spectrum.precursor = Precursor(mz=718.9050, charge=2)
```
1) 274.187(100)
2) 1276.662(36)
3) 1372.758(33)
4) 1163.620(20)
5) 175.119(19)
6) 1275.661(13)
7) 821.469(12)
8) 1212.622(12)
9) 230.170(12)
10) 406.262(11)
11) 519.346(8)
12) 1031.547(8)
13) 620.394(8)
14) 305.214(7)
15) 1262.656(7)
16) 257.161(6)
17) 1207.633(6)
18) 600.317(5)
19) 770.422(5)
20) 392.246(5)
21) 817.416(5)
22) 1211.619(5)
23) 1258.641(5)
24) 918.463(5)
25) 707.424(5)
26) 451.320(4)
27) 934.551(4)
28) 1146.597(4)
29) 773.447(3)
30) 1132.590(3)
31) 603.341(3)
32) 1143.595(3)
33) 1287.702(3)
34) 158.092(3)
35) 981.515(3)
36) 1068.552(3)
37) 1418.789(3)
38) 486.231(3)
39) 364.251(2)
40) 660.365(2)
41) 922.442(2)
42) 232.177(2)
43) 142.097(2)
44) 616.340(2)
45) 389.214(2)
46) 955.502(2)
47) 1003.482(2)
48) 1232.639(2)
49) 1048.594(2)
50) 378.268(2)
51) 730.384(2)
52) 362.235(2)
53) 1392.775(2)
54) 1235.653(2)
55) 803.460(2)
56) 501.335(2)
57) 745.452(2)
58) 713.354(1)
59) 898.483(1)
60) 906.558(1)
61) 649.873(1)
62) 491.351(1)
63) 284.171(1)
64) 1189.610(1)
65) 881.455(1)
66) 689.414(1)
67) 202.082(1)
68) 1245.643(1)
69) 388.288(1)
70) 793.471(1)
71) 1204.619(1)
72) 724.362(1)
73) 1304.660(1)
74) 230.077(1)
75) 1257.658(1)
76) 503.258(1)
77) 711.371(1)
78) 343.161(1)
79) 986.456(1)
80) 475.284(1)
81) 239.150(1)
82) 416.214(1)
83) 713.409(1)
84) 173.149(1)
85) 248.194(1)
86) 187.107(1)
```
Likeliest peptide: (tmtpro)-TLTSNLNDVR
How sure: 99%
Mods: a TMTpro tag on the N-terminus
Chemical formula: C54[13C]7H106N16[15N]2O21
Calculated mass: 1435.7955 Da
Precursor mass error: -0.1 ppm
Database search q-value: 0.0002
Protein: Collectin-12 (Colec12, Q8K4Q8)
Protein positions: 359-368
Neutral mass: 1435.795 Da
Order not shown by the fragments: none
Peak assignments: 274.187 y2+; 1163.620 b8+; 175.119 y1+; 821.469 b5+; 406.262 b1+; 519.346 b2+; 1031.547 y9+; 620.394 b3+; 305.214 cleaved tag; 257.161 y2-NH3+; 817.416 y7+; 918.463 y8+; 707.424 b4+; 934.551 b6+; 1146.597 b8-NH3+; 158.092 y1-NH3+; 486.231 y4-NH3+; 616.340 y5+; 389.214 y3+; 1048.594 b7+; 378.268 a1+; 730.384 y6+; 803.460 b5-H2O+; 501.335 b2-H2O+; 713.354 y6-NH3+; 906.558 a6+; 491.351 a2+; 689.414 b4-H2O+; 202.082 int(SN); 793.471 a5+; 230.077 int(ND); 503.258 y4+; 343.161 int(LND); 416.214 int(LTSN)

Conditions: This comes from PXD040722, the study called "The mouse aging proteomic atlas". organism=Mus musculus. The sample: strain: C57BL/6J; genotype: wild type; mixed in run: ages 6, 15, 24 and 30 months. Protease for the digest: trypsin. Instrument: Orbitrap Fusion Lumos.